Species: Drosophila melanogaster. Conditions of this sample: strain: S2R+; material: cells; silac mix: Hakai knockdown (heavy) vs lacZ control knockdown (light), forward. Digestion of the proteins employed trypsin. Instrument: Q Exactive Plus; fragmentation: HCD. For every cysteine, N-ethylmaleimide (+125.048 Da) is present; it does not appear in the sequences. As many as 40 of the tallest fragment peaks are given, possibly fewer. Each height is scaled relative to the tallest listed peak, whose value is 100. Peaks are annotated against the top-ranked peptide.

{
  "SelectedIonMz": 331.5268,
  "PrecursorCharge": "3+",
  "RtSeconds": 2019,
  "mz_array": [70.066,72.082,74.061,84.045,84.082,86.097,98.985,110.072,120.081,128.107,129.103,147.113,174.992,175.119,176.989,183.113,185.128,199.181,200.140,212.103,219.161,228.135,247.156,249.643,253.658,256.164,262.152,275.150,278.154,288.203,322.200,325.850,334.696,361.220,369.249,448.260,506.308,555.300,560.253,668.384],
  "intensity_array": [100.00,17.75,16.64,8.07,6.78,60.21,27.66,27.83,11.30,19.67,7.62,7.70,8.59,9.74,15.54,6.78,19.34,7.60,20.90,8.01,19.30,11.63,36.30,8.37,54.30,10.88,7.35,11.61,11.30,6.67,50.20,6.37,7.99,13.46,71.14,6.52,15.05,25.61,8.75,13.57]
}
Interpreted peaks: {"175.119": "y1 +R", "262.152": "y2 +S", "361.220": "y3 +V", "249.643": "y4++ +H", "555.300": "y5 +G", "278.154": "y5++", "668.384": "y6 +I", "334.696": "y6++", "448.260": "y8++ +NL", "212.103": "b2 +PN", "325.850": "p-NH3+++", "200.140": "int NL-CO", "228.135": "int NL", "70.066": "imm(P)", "72.082": "imm(V)", "86.097": "imm(L/I)", "110.072": "imm(H)"}
Best candidate: PNLIGHVSR
Confidence in the match: high, 99%
Other candidates: none in contention
Mods: none
Elemental formula: C43H73N15O12
Monoisotopic mass: 991.5563 Da
Precursor error: +2.3 ppm
Share of listed intensity explained: 44%
Cleavages seen: 8 of 8
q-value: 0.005
Peptide ends: one end was not made by the enzyme
Order taken from the database: none